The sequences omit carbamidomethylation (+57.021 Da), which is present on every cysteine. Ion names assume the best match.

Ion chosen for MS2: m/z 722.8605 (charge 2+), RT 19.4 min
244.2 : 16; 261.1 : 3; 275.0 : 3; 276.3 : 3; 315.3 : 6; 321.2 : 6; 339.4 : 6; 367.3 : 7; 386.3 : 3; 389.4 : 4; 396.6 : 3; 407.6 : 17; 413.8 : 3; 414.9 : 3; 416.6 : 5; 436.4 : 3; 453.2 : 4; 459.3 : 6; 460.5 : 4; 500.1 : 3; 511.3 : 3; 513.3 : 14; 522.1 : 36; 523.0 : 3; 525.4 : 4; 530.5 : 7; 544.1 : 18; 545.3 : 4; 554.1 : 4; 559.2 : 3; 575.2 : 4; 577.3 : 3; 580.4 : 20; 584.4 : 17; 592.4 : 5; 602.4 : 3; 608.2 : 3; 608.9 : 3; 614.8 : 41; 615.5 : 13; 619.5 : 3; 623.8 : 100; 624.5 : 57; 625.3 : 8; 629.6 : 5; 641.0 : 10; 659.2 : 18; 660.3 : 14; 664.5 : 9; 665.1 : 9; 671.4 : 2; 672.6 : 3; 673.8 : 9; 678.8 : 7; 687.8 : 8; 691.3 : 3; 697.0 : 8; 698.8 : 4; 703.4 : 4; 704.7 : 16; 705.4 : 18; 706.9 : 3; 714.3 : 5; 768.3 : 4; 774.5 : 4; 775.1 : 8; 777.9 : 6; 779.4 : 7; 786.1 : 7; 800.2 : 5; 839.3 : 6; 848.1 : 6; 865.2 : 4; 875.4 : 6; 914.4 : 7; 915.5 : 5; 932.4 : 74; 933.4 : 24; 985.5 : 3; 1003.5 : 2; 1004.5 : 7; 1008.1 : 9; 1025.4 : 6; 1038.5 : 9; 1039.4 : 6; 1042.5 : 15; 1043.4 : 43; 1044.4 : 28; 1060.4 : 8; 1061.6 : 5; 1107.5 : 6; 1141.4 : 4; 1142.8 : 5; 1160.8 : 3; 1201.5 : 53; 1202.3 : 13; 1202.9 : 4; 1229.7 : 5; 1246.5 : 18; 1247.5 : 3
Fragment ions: y2 +PK (244.2); y4 +HY (544.1); y5 +D (659.2); y7 +TD (875.4); y8 +G (932.4); y9 +Q (1060.4); y10 2+ +V (580.4); y11 +S (1246.5); y11 2+ (623.8); y12 2+ +V (673.8); b5 (513.3); b7 +GT (671.4); b10 +DDH (1038.5); b11 +Y (1201.5); y8-H2O (914.4); y9-H2O (1042.5); y9-NH3 (1043.4); y11-H2O 2+ (614.8); y12-H2O 2+ (664.5); b4-H2O (367.3); b8-H2O (768.3); y4 M+1 (545.3); y8 M+1 (933.4); b10 M+1 (1039.4); y9-NH3 M+1 (1044.4); b11 M+1 (1202.3); y11 M+1 (1247.5)
Possible identities:
- VVSVQGTDDHYPK (prob. 99%)
Mods: none
Chemical formula: C63H97N17O22
Cleavages seen: 11 of 12
Protein match: Heat shock protein, putative (Tb10.389.0880, Q388X2)
Location: 432-444
Measured neutral mass: 1443.706 Da
Order not fixed by the main ion series: P12-K13

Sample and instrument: Sample from Trypanosoma brucei. Proteins were proteolysed with trypsin. Fragmentation by CID; spectra measured on LTQ Orbitrap. MS2 resolution: low (0.5 m/z tolerance).